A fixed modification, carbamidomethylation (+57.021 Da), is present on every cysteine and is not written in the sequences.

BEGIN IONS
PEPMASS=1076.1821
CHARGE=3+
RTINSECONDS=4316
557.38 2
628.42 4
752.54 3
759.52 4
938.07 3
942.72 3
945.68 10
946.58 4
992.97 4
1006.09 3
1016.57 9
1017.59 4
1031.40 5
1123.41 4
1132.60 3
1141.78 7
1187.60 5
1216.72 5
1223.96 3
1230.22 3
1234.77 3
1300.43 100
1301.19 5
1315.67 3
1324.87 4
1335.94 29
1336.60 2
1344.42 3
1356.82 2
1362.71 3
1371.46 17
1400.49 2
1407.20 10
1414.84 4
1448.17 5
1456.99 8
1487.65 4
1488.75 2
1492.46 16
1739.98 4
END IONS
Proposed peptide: unknown

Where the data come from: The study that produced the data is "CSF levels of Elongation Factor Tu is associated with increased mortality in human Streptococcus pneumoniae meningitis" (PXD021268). organism=Homo sapiens. Recorded for this sample: material: cerebrospinal fluid; clinical group: pneumococcal meningitis; time: hospital admission, before antibiotics. Enzymatic digestion was performed using trypsin. The spectra come from LTQ Orbitrap, and fragmentation was by CID. Fragment tolerance: 0.5 m/z.